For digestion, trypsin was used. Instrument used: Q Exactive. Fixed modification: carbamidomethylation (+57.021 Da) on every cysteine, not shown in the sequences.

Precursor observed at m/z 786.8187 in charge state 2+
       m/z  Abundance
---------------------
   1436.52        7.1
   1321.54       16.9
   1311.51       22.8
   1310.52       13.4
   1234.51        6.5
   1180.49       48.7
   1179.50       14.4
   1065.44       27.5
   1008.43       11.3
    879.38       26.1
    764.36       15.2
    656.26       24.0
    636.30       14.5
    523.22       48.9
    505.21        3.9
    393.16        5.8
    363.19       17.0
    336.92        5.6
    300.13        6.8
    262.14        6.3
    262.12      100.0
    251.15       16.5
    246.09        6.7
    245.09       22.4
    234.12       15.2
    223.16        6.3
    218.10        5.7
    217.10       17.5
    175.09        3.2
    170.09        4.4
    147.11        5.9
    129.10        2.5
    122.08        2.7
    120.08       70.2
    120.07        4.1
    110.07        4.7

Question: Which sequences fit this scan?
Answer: FNMN(deam)GEDQICTDK
Match confidence: 0.99

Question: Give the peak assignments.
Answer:
b2+	262.12
immonium F	120.08
y4+	523.22
y10+	1180.49
y9+	1065.44
y7+	879.38
y11++	656.26
b11+	1311.51
b2-NH3+	245.09
y3+	363.19
a2+	234.12
y6+	764.36
y5+	636.30
y8+	1008.43
NM internal	246.09
y2+	262.14
y1+	147.11
b3+	393.16
NM-CO internal	218.10
y4-H2O+	505.21
y1-H2O+	129.10